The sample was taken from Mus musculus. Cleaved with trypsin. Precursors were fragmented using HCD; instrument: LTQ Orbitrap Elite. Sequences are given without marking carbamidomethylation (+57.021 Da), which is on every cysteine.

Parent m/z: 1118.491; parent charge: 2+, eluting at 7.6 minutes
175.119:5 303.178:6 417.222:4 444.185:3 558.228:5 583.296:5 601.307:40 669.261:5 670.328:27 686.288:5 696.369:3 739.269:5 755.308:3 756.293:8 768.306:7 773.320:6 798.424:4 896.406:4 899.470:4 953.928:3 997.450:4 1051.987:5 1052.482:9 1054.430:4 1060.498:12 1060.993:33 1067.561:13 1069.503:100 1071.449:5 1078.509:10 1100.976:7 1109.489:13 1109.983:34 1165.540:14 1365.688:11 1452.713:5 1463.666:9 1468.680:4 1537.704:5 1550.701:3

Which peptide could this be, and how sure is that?
1. NTNNNQSPSNPATKS(ph)PSNQR (probable)

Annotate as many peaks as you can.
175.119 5 y1+
303.178 6 y2+
417.222 4 y3+
444.185 3 b4+
558.228 5 b5+
583.296 5 y5-H2O+
601.307 40 y5+
669.261 5 b6-NH3+
670.328 27 y6-H3PO4+
686.288 5 b6+
696.369 3 unassigned
739.269 5 unassigned
755.308 3 b7-H2O+
756.293 8 b7-NH3+
768.306 7 y6+
773.320 6 b7+
798.424 4 y7-H3PO4+
896.406 4 y7+
899.470 4 y8-H3PO4+
953.928 3 y17++
997.450 4 y8+
1051.987 5 unassigned
1052.482 9 unassigned
1054.430 4 b10-NH3+
1060.498 12 unassigned
1060.993 33 unassigned
1067.561 13 y10-H3PO4+
1069.503 100 parent-H3PO4++
1071.449 5 b10+
1078.509 10 unassigned
1100.976 7 unassigned
1109.489 13 parent-H2O++
1109.983 34 parent-NH3++
1165.540 14 y10+
1365.688 11 y13-H3PO4+
1452.713 5 y14-H3PO4+
1463.666 9 y13+
1468.680 4 b14+
1537.704 5 b15-H3PO4+
1550.701 3 y14+

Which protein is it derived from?
A-kinase anchor protein 4 (Akap4, Q60662), residues 184 to 203 (other genes whose proteins hold it: 1).

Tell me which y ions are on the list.
y1, y2, y3, y5, y6, y7, y8, y10, y13, y14 and y17.